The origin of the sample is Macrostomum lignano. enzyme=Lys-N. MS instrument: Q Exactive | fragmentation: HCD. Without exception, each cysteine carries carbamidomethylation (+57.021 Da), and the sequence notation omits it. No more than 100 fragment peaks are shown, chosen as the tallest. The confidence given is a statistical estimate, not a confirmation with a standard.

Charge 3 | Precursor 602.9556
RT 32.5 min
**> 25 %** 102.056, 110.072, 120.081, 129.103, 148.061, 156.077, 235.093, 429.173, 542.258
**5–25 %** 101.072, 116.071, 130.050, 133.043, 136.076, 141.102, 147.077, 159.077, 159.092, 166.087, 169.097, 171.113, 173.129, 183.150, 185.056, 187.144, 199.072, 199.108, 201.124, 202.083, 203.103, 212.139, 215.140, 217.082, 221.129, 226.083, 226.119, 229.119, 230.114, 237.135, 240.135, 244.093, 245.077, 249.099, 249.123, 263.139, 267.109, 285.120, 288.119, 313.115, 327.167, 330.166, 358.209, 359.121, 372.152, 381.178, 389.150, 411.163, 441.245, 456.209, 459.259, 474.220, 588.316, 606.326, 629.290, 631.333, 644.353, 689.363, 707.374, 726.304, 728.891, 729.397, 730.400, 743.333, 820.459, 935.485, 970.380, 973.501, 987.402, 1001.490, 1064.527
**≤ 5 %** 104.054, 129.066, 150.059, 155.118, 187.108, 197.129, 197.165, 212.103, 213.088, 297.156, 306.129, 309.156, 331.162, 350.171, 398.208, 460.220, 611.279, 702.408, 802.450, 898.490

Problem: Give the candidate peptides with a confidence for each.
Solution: KTQTFTLDENSIGSEH, 99%

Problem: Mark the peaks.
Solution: 156.077 (y(1)) | 285.120 (y(2)) | 372.152 (y(3)) | 429.173 (y(4)) | 542.258 (y(5)) | 629.290 (y(6)) | 743.333 (y(7)) | 987.402 (y(9)) | 358.209 (b(3)) | 459.259 (b(4)) | 606.326 (b(5)) | 707.374 (b(6)) | 820.459 (b(7)) | 935.485 (b(8)) | 1064.527 (b(9)) | 267.109 (y(2)-H2O) | 411.163 (y(4)-H2O) | 611.279 (y(6)-H2O) | 726.304 (y(7)-NH3) | 970.380 (y(9)-NH3) | 212.139 (b(2)-H2O) | 441.245 (b(4)-H2O) | 221.129 (b(4)-H2O++) | 588.316 (b(5)-H2O) | 689.363 (b(6)-H2O) | 802.450 (b(7)-H2O) | 171.113 (internal IG) | 173.129 (internal SI-CO) | 187.144 (internal TL-CO) | 197.129 (internal TL-H2O) | 199.072 (internal SE-H2O) | 201.124 (internal SI) | 202.083 (internal NS) | 212.103 (internal TQ-H2O) | 215.140 (internal TL) | 217.082 (internal SE) | 226.083 (internal EN-H2O) | 229.119 (internal LD) | 230.114 (internal TQ) | 244.093 (internal EN) | 245.077 (internal DE) | 249.123 (internal TF) | 330.166 (internal TLD) | 331.162 (internal TQT) | 350.171 (internal TFT) | 359.121 (internal DEN) | 101.072 (imm. Q) | 102.056 (imm. E) | 110.072 (imm. H) | 120.081 (imm. F)

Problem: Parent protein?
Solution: Uncharacterized protein (BOX15_Mlig019412g3, A0A267DN73), residues 233 to 248 (not unique: other genes encoding it, 3).